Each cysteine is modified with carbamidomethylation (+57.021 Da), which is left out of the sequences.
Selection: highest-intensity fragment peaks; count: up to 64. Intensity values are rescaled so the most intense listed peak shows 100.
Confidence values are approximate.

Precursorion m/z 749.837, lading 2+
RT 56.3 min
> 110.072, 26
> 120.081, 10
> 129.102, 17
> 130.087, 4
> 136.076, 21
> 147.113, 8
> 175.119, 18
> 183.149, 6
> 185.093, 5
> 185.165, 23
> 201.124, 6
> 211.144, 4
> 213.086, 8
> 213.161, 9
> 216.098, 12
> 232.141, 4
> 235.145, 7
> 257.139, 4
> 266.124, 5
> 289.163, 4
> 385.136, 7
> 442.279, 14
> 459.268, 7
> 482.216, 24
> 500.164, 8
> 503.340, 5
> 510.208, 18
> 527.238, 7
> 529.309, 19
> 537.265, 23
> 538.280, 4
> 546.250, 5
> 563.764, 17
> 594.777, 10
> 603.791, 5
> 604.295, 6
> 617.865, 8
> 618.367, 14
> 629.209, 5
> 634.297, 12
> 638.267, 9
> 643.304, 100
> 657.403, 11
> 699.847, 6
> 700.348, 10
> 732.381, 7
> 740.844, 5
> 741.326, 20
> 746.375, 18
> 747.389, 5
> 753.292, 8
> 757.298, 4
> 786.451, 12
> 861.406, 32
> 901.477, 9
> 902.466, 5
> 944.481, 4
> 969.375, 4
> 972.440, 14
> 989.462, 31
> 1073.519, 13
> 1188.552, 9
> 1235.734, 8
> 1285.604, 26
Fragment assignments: 175.119: y1 +R; 289.163: y2 +N; 459.268: y4 +GI; 746.375: y7 +SEA; 861.406: y8 +D; 989.462: y9 +Q; 563.764: y10++ +H; 510.208: b4; 638.267: b5 +Q; 753.292: b6 +D; 969.375: b8 +SE; 972.440: y9-NH3; 482.216: a4; 741.326: precursor-NH3++; 527.238: internal NFHQ; 110.072: H immonium; 120.081: F immonium
Interpretation: [Gln->pyro-Glu]-QNFHQDSEAGINR (near certain)
PTMs: cyclisation to pyroglutamate on the N-terminus; Monoisotopic mass: 1497.6597 Da; Share of listed intensity explained: 34%; Cleavages seen: 8 of 12; From protein: Ferritin (DPMN_005114, A0A9D4RTK9)
Another precursor seems to contribute: VLPDGDDEKSPIGR, charge 2, m/z 749.38; its peaks: 213.161: b2; 232.141: y2; 442.279: y4; 529.309: y5; 657.403: y6; 786.451: y7; 901.477: y8; 1073.519: y10; 1188.552: y11; 1285.604: y12

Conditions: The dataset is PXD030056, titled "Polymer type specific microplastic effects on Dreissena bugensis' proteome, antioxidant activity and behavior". The specimen is from Dreissena rostriformis bugensis. Experimental condition: material: digestive gland. Enzyme used for proteolysis: trypsin. Measurements were performed with Q Exactive HF-X as the instrument.